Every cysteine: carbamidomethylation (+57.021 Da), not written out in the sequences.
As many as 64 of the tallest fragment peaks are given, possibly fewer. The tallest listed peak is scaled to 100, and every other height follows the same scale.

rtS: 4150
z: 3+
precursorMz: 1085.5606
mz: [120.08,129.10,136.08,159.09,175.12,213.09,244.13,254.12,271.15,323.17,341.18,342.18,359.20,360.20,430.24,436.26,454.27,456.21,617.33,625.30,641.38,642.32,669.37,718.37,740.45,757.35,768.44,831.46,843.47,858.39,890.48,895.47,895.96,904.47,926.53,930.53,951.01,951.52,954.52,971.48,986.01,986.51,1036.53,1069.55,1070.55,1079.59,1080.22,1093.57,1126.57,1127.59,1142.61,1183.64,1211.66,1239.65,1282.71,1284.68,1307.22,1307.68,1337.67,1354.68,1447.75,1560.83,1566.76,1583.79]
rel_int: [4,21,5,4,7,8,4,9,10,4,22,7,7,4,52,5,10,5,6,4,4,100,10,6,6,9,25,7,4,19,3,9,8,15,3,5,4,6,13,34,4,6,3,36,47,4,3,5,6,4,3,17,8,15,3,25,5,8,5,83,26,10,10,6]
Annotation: [(175.12, "y1 +R"), (359.20, "y3 +PS"), (430.24, "y4 +A"), (642.32, "y6 +PD"), (757.35, "y7 +D"), (858.39, "y8 +T"), (971.48, "y9 +L"), (1070.55, "y10 +V"), (1183.64, "y11 +L"), (1284.68, "y12 +T"), (1447.75, "y13 +Y"), (1560.83, "y14 +L"), (951.01, "y17 2+ +PDK"), (1093.57, "y20 2+ +GLD"), (271.15, "b2 +NR"), (669.37, "b6"), (768.44, "b7 +V"), (954.52, "b8 +W"), (1069.55, "b9 +D"), (1126.57, "b10 +G"), (1239.65, "b11 +L"), (1354.68, "b12 +D"), (1566.76, "b14 +PD"), (904.47, "b16 2+ +KL"), (986.01, "b17 2+ +Y"), (1036.53, "b18 2+ +T"), (1142.61, "b20 2+ +LV"), (342.18, "y3-NH3"), (625.30, "y6-NH3"), (254.12, "b2-NH3"), (895.47, "b16-H2O 2+"), (895.96, "b16-NH3 2+"), (641.38, "a6"), (926.53, "a8"), (1211.66, "a11"), (213.09, "internal DP"), (244.13, "internal DK"), (341.18, "internal PDK"), (454.27, "internal PDKL"), (456.21, "internal DPDK"), (617.33, "internal PDKLY"), (136.08, "imm. Y"), (159.09, "imm. W"), (951.52, "y17 2+ 13C"), (986.51, "b17 2+ 13C")]
Sequences that fit:
* NRPTSIVWDGLDPDKLYTLVLTDPDAPSR (0.99)
Chemical formula: C145H228N38O47; Mass error: -0.6 ppm; Intensity explained: 87%; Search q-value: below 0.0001; Protein match: Phosphatidylethanolamine-binding protein 1 (PEBP1, Q8MK67); Protein positions: 48-76; Species: Oryctolagus cuniculus

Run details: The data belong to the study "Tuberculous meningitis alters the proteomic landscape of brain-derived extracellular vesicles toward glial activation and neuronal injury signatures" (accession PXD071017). The biological source of the sample is Oryctolagus cuniculus. Recorded for this sample: material: brain-derived extracellular vesicles. Digested with trypsin. These spectra were measured on Orbitrap Exploris 240.